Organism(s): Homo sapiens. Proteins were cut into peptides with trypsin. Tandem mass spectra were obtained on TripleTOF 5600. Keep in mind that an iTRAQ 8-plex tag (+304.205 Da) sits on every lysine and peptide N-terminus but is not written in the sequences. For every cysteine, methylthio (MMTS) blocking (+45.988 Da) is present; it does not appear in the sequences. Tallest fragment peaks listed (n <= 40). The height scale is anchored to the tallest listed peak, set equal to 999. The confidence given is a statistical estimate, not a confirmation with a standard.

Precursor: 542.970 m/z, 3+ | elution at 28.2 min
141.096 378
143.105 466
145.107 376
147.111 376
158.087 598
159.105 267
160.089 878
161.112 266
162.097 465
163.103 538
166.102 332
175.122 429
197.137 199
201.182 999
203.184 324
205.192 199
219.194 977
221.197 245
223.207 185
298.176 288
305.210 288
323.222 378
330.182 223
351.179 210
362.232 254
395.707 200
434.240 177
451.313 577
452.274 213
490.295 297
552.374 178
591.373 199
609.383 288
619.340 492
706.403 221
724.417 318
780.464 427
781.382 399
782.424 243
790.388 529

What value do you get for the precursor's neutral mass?
Mass (neutral) 1625.888 Da, computed as (m/z − 1.00728) × 3.

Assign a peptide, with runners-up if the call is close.
GQENGLDGTK 0.99

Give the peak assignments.
305.210 -> tag ion; 362.232 -> b1; 451.313 -> y1; 490.295 -> b2; 552.374 -> y2; 591.373 -> y3-H2O; 609.383 -> y3; 619.340 -> b3; 706.403 -> y4-H2O; 724.417 -> y4; 790.388 -> b5

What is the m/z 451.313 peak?
The ion y1 accounts for m/z 451.313: the last residue (K), charge 1+.

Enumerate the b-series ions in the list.
b1, b2, b3 and b5.

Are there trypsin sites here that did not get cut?
Zero.